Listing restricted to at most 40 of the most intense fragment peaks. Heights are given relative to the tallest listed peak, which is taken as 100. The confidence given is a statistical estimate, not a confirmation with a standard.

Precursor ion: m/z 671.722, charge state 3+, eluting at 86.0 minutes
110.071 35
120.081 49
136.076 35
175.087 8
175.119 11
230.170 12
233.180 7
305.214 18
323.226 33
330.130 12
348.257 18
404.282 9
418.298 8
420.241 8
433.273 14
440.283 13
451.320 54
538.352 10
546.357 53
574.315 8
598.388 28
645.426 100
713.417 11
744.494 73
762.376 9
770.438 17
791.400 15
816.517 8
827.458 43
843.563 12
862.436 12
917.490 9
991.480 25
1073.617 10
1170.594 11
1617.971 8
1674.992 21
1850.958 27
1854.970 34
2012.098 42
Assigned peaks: y1 451.320 | y2 598.388 | y3 713.417 | y4 770.438 | y5 827.458 | y8 1170.594 | b2 433.273 | b3 546.357 | b4 645.426 | b5 744.494 | b6 843.563 | b8 1073.617 | internal VN(+0.98)D 330.130 | immonium F 120.081 | intact tag 305.214
Candidates, best first: {"(+304.21)-GALVVVN(+0.98)DLGGDFK(+304.21)": "98%"}
Modifications: a TMTpro tag on the N-terminus, deamidation on N7 and a TMTpro tag on K14 | Formula: C79[13C]14H151N17[15N]4O27 | Monoisotopic mass: 2012.1439 Da | Intensity explained: 54% | Protein: Peroxisomal multifunctional enzyme type 2 (Hsd17b4, P97852) | Precursor neutral mass: 2012.144 Da

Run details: The sample derives from Rattus norvegicus. The sample: material: hippocampus; time: aged (70 weeks old at start); tmt mix: ethanol gavage and water gavage rats; fraction: 1. Peptides were generated by digestion with trypsin. The measurements were made on Q Exactive HF.